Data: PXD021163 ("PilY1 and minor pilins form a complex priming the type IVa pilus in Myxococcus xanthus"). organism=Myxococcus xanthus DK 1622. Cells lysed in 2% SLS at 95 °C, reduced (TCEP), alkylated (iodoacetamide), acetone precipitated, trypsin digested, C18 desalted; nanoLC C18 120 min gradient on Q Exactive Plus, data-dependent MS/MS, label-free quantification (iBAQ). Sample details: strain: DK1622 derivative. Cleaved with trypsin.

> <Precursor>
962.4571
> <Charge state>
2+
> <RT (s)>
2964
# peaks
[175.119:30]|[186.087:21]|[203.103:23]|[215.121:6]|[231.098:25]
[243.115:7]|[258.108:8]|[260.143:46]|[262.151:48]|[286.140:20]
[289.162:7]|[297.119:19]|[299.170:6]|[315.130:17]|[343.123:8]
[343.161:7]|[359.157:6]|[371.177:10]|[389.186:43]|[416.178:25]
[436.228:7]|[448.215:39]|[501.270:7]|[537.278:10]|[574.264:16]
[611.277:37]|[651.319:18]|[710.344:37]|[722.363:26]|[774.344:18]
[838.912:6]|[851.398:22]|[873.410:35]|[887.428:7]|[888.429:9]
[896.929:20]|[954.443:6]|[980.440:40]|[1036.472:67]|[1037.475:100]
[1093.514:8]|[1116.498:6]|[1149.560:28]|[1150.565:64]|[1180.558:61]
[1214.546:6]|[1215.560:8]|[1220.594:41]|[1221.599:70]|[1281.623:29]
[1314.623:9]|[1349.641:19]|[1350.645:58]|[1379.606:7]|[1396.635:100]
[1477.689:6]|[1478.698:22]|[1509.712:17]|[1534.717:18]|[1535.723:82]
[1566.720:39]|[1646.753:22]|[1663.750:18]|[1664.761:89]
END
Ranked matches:
- TEQGLNTSLEEANTFNR (0.99)
Calculated monoisotopic mass: 1922.8970 Da | Share of listed intensity explained: 19% | Backbone bonds with an ion: 14 of 16 | Protein match: Group II decarboxylase family protein (MXAN_5012, Q1D2F6) | Location: 598-614 | Stretches of unproven order: T1-E2, L5-N6
Ions assigned:
175.119 → y1
203.103 → a2
231.098 → b2
289.162 → y2
359.157 → b3
416.178 → b4
436.228 → y3
537.278 → y4
651.319 → y5
722.363 → y6
851.398 → y7
980.440 → y8
1093.514 → y9
1180.558 → y10
1281.623 → y11
Likely also present: MKEGQEAIYYVYGESR, charge 2, m/z 961.95; its peaks: b2 260.143, y2 262.151, b3 389.186, y4 448.215, b5 574.264, y5 611.277, y6 710.344, b7 774.344, y7 873.410, b8 887.428, y8 1036.472, y9 1149.560, y10 1220.594, y11 1349.641, y12 1477.689, y13 1534.717, y14 1663.750